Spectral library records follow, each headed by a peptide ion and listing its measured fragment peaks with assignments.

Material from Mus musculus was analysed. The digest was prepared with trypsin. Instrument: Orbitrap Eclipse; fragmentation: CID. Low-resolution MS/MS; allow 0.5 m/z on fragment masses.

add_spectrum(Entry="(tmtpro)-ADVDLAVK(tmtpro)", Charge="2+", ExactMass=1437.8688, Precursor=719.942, peakList={376.14: (16, "b1"), 404.27: 14, 451.38: (100, "y1"), 491.38: (51, "b2"), 550.43: (31, "y2"), 574.27: 10, 590.39: (15, "b3"), 621.32: (27, "y3"), 687.74: 13, 704.35: 18, 705.34: (85, "b4"), 710.90: (30, "p-H2O^2"), 734.57: (76, "y4"), 752.26: 10, 818.43: (33, "b5"), 849.43: (16, "y5"), 854.04: 14, 858.27: 12, 889.39: (59, "b6"), 890.28: (15, "b6 isotope"), 906.81: 12, 948.62: (38, "y6"), 988.47: (64, "b7"), 998.71: 13, 999.46: 26, 1000.36: 20, 1001.13: 14, 1002.17: 21, 1035.62: 28, 1063.61: (29, "y7"), 1134.74: 10, 1209.72: 19, 1277.72: 65, 1278.80: 75, 1279.80: 56, 1280.76: 15, 1281.73: 49, 1282.79: 58, 1283.79: 65, 1284.65: 26})
Assignment confidence: 0.99

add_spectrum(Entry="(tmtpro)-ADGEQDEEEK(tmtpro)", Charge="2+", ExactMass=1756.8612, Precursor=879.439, peakList={388.05: 19, 451.52: (19, "y1"), 491.34: (61, "b2"), 548.24: (18, "b3"), 561.93: 21, 677.17: (21, "b4"), 709.36: (67, "y3"), 714.21: 27, 723.92: 20, 767.03: 26, 794.17: 24, 796.15: 24, 826.78: 19, 830.59: 40, 838.28: (38, "y4"), 850.33: 23, 859.30: 29, 861.34: 71, 866.23: 64, 920.39: (28, "b6"), 1049.46: (21, "b7"), 1054.41: 16, 1063.39: 21, 1064.39: 20, 1108.03: 20, 1112.89: 25, 1178.54: (20, "b8"), 1216.38: 24, 1238.36: 22, 1267.67: (100, "y8"), 1299.49: 17, 1307.74: (29, "b9"), 1382.68: (28, "y9"), 1426.58: 33, 1528.75: 59, 1596.98: 30, 1597.93: 66, 1601.94: 27, 1602.72: 85, 1603.85: 18})
Assignment confidence: 0.99

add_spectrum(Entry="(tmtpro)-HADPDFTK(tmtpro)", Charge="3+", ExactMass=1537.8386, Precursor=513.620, peakList={213.15: 3, 314.83: (22, "b3^2"), 360.16: 4, 363.14: 3, 411.92: 3, 420.87: (49, "b5^2"), 442.42: (6, "b1"), 443.45: (2, "b1 isotope"), 447.43: (17, "y5-H2O^2"), 451.30: (27, "y1"), 452.32: (5, "y1 isotope"), 453.62: 3, 456.35: (100, "y5^2"), 457.44: 3, 464.39: 3, 465.04: 7, 480.33: 20, 494.36: (35, "b6^2"), 495.59: 3, 498.92: 3, 501.73: 11, 502.43: 4, 504.69: 8, 507.78: (18, "p-H2O^3"), 522.35: 3, 530.79: 2, 535.93: (19, "b7-H2O^2"), 544.89: (13, "b7^2"), 551.36: 3, 552.52: (41, "y2"), 627.40: 2, 628.37: (57, "b3"), 629.40: (14, "b3 isotope"), 681.24: 2, 691.05: 2, 691.97: 5, 699.63: (23, "y3"), 840.34: (3, "b5"), 911.48: (6, "y5"), 912.38: (3, "y5 isotope")})
Assignment confidence: 0.99

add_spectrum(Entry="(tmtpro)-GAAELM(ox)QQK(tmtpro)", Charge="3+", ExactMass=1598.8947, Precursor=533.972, peakList={345.33: 14, 346.00: 11, 354.29: (33, "y3^2"), 373.78: (12, "b5^2"), 419.48: 20, 427.72: (23, "y4^2"), 447.16: (51, "b6^2"), 447.87: 10, 451.41: (100, "y1"), 452.44: (26, "y1 isotope"), 475.89: 9, 484.15: 21, 501.42: 9, 502.31: (63, "b7-H2O^2"), 506.82: 15, 508.15: 10, 511.24: (36, "b7^2"), 512.65: 38, 519.88: 8, 521.94: 7, 522.57: 15, 524.02: 12, 524.94: 23, 525.86: 11, 527.84: 24, 552.38: 8, 553.39: 12, 566.39: (12, "b8-H2O^2"), 575.34: (78, "b8^2"), 576.49: 12, 579.41: (22, "y2"), 616.37: 13, 633.42: (20, "b4"), 690.83: 9, 707.50: (19, "y3"), 746.42: (35, "b5"), 893.42: (28, "b6"), 894.45: (13, "b6 isotope"), 911.39: 11, 912.44: 12})
Assignment confidence: 0.99

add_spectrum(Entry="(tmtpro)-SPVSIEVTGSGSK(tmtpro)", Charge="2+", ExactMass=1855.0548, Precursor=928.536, peakList={392.30: (22, "b1"), 588.12: (31, "b3"), 595.19: (19, "y3"), 694.53: 18, 707.49: 16, 739.48: (30, "y5"), 745.58: 18, 765.29: 19, 788.31: (33, "b5"), 840.51: (79, "y6"), 851.51: 43, 879.40: 22, 886.14: 21, 899.31: 59, 901.35: 17, 910.65: 25, 911.31: 19, 917.62: (32, "b6"), 919.28: (60, "p-H2O^2"), 963.41: 17, 983.23: 17, 1000.03: 30, 1006.84: 24, 1016.93: 45, 1068.61: (100, "y8"), 1077.43: 27, 1083.05: 26, 1135.21: 27, 1181.50: (32, "y9"), 1268.67: (75, "y10"), 1303.04: 21, 1405.33: 20, 1464.64: (49, "y12"), 1465.47: (21, "y12 isotope"), 1695.73: 16, 1696.91: 22, 1697.81: 40, 1698.63: 33, 1700.97: 68, 1701.89: 49})
Assignment confidence: 0.99

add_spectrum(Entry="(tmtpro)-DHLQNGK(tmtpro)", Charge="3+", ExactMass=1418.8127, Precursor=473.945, peakList={242.19: 5, 279.20: (18, "b2^2"), 335.87: (15, "b3^2"), 358.44: 15, 366.93: 27, 375.70: (15, "y4^2"), 385.90: 16, 388.32: 8, 390.49: 6, 399.76: (65, "b4^2"), 400.49: 10, 420.17: (6, "b1"), 423.82: 12, 432.58: (17, "y5^2"), 436.18: 5, 438.90: 14, 442.59: 7, 451.49: (17, "y1"), 452.31: 7, 453.17: 6, 456.02: 7, 456.92: (43, "b5^2"), 458.84: 19, 462.37: 42, 464.73: 11, 467.56: 5, 468.21: (100, "p-H2O^3"), 485.39: (7, "b6^2"), 500.70: (14, "y6^2"), 508.35: (37, "y2"), 557.28: (40, "b2"), 558.41: (6, "b2 isotope"), 621.31: 7, 622.48: (74, "y3"), 623.55: (15, "y3 isotope"), 630.40: 25, 631.36: 15, 632.76: 39, 670.56: (38, "b3"), 750.47: (7, "y4")})
Assignment confidence: 0.99